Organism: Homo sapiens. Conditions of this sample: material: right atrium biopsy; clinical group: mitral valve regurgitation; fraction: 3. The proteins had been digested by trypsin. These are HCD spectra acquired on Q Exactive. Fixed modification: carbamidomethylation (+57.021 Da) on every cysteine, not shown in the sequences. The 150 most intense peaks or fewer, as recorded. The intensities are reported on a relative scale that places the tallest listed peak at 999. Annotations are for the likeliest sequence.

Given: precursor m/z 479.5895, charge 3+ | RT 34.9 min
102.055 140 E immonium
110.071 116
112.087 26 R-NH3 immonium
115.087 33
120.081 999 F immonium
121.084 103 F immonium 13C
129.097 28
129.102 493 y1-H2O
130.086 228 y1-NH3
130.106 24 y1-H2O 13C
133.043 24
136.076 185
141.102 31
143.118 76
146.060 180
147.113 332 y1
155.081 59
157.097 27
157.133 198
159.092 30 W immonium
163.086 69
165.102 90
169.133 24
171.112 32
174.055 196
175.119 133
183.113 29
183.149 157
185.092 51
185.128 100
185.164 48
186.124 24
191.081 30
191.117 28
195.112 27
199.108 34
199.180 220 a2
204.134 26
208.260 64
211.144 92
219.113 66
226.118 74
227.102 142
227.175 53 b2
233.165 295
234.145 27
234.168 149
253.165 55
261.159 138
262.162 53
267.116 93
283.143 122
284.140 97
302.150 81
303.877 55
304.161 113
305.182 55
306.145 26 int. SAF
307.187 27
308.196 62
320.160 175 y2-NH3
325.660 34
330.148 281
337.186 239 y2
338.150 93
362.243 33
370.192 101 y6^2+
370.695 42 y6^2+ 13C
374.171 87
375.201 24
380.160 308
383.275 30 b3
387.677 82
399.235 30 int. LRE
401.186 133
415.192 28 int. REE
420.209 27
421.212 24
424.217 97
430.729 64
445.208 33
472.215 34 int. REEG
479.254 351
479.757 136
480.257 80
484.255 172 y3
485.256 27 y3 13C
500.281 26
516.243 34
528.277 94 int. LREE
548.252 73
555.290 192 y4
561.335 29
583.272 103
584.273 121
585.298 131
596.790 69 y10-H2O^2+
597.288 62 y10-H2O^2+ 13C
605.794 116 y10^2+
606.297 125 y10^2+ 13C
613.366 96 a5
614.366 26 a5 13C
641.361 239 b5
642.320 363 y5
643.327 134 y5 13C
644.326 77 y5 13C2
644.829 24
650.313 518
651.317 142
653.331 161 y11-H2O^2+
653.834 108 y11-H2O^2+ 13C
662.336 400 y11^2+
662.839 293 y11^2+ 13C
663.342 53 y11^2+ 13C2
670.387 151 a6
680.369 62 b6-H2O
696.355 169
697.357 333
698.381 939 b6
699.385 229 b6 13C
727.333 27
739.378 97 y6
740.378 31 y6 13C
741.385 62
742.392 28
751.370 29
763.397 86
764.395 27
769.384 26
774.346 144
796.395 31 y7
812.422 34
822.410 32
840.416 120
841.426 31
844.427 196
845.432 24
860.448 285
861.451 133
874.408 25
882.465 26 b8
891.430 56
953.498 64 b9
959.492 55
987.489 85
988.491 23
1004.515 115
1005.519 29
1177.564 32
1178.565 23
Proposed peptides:
  ILREEGPSAFW[Trp->Kynurenin]K (90%)
Chemical formula: C66H101N17O19 | Precursor error: +0.5 ppm | Matched intensity: 46% | Source protein: Electrogenic aspartate/glutamate antiporter SLC25A12, mitochondrial (SLC25A12, O75746) | Organism: Homo sapiens | Neutral mass: 1435.747 Da